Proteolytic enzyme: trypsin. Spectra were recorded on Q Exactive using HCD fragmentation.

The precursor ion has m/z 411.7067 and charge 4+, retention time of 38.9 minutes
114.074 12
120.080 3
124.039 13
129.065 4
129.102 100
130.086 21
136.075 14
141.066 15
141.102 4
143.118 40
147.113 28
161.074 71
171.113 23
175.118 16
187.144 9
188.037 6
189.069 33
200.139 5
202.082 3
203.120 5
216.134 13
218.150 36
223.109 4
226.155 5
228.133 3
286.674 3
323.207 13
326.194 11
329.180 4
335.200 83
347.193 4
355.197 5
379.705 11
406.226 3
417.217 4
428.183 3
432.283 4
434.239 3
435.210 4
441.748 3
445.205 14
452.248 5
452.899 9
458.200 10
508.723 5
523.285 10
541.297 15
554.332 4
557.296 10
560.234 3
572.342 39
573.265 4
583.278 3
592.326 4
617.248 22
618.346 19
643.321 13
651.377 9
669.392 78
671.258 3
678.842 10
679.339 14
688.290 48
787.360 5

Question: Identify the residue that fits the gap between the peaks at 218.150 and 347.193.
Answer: That is a gap of 129.043, so it matches glutamate (E) (residue mass 129.043).

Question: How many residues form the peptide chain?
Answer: Length: 16 residues.

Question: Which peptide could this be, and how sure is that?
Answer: GMVAGDSKNDPPKEAK
Match confidence: high, 99%

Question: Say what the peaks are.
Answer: 147.113 y1 +K | 218.150 y2 +A | 347.193 y3 +E | 572.342 y5 +PK | 286.674 y5^2 | 669.392 y6 +P | 335.200 y6^2 | 557.296 y10^2 | 643.321 y12^2 +GD | 678.842 y13^2 +A | 452.899 y13^3 | 189.069 b2 +GM | 129.102 y1-18 | 130.086 y1-17 | 200.139 y2-18 | 329.180 y3-18 | 554.332 y5-18 | 651.377 y6-18 | 326.194 y6-18^2 | 161.074 a2 | 129.065 internal AG | 143.118 internal VA-28 | 171.113 internal VA | 216.134 internal SK | 226.155 internal PK | 228.133 internal VAG | 323.207 internal PPK | 355.197 internal PKE | 445.205 internal DSKN | 452.248 internal PPKE | 523.285 internal PPKEA | 679.339 y13^2 13C

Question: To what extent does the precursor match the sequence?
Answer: The m/z should be 411.7069 in theory, so the error is -0.5 ppm.

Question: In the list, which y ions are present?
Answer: y1, y2, y3, y5, y6, y10, y12 and y13.

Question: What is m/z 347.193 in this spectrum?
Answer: The ion y3 accounts for m/z 347.193: the last 3 residues (EAK), charge 1+.

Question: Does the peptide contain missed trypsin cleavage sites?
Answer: The peptide has 2, after K8 and K13.